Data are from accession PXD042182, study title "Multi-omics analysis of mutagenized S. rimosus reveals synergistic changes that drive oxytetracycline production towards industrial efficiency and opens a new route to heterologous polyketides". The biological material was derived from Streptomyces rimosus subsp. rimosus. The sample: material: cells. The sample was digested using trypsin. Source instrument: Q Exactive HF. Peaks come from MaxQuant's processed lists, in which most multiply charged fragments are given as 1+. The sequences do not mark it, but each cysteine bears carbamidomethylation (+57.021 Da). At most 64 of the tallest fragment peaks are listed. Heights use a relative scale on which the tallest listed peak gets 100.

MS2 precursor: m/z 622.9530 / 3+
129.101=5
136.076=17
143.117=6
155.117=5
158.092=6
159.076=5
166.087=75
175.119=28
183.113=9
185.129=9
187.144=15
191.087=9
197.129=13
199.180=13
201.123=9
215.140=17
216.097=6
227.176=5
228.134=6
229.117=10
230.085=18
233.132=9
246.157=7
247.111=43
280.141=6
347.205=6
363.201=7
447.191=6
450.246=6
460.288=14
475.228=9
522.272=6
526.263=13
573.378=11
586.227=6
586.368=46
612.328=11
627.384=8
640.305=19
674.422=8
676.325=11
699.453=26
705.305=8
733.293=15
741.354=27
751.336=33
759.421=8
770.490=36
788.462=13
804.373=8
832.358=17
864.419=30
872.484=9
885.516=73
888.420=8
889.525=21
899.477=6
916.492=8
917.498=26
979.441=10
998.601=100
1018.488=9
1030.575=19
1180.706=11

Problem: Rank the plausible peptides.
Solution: FDEHGFVFFTNYTSR
Conf.: very high, 99%

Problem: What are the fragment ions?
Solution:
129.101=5 ?
136.076=17 immonium Y
143.117=6 ?
155.117=5 ?
158.092=6 y1-NH3+
159.076=5 ?
166.087=75 ?
175.119=28 y1+
183.113=9 ?
185.129=9 ?
187.144=15 ?
191.087=9 ?
197.129=13 ?
199.180=13 ?
201.123=9 ?
215.140=17 ?
216.097=6 ?
227.176=5 ?
228.134=6 ?
229.117=10 ?
230.085=18 ?
233.132=9 ?
246.157=7 ?
247.111=43 ?
280.141=6 ?
347.205=6 ?
363.201=7 y3+
447.191=6 ?
450.246=6 ?
460.288=14 ?
475.228=9 ?
522.272=6 ?
526.263=13 y4+
573.378=11 ?
586.227=6 b5+
586.368=46 ?
612.328=11 ?
627.384=8 ?
640.305=19 y5+
674.422=8 ?
676.325=11 ?
699.453=26 ?
705.305=8 a6+
733.293=15 b6+
741.354=27 y6+
751.336=33 ?
759.421=8 ?
770.490=36 ?
788.462=13 ?
804.373=8 a7+
832.358=17 b7+
864.419=30 ?
872.484=9 ?
885.516=73 ?
888.420=8 y7+
889.525=21 ?
899.477=6 ?
916.492=8 ?
917.498=26 ?
979.441=10 b8+
998.601=100 ?
1018.488=9 ?
1030.575=19 ?
1180.706=11 ?

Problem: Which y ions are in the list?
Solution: y1, y3, y4, y5, y6 and y7.

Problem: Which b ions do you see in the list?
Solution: b5, b6, b7 and b8.

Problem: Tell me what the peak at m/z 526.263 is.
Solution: The peak at m/z 526.263 is the ion y4+, which here means the last 4 residues (YTSR), charge 1+.

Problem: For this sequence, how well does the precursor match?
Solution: The deviation from the calculated m/z of 622.9530 is -0.1 ppm.